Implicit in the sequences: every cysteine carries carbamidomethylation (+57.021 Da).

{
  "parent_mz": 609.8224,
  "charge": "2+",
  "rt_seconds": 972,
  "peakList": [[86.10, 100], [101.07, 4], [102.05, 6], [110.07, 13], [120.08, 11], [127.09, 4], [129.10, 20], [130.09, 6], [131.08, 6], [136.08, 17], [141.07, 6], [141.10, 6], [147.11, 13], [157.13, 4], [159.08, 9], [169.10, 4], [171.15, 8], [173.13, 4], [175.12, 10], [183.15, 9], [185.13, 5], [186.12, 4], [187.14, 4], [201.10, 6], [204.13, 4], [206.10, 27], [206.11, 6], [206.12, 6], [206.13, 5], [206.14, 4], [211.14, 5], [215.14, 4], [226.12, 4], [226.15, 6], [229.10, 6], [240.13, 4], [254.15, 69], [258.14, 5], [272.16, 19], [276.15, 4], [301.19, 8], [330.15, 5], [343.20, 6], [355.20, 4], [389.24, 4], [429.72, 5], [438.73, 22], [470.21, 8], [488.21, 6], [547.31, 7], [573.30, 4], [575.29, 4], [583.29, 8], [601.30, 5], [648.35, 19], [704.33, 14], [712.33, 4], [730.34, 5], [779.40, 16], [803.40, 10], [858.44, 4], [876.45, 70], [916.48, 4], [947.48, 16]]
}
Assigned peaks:
147.11: y1 +K
276.15: y2 +E
389.24: y3 +I
547.31: y5 +GT
648.35: y6 +T
779.40: y7 +M
876.45: y8 +P
438.73: y8 2+
947.48: y9 +A
159.08: b2 +GT
272.16: b3 +I
343.20: b4 +A
129.10: y1-H2O
130.09: y1-NH3
258.14: y2-H2O
858.44: y8-H2O
429.72: y8-H2O 2+
141.07: b2-H2O
254.15: b3-H2O
131.08: a2
141.10: int AP-CO
157.13: int IA-CO
169.10: int AP
185.13: int IA
187.14: int TI-CO
201.10: int PM-CO
215.14: int TI
229.10: int PM
330.15: int PMT
488.21: int PMTGT
601.30: int PMTGTI
86.10: immonium L/I
102.05: immonium E
Proposed peptides:
1. GTIAPMTGTIEK (near certain, 99%)
Explained intensity: 68%
Organism: Mus musculus
Observed mass: 1217.630 Da
Cleavage: one end was not made by the enzyme
Residues the ladder does not order: G1-T2, G8-T9

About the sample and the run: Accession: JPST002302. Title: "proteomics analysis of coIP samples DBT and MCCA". The biological material was derived from Mus musculus. Cleavage enzyme: trypsin. Fragment spectra were generated by HCD and measured on Q Exactive.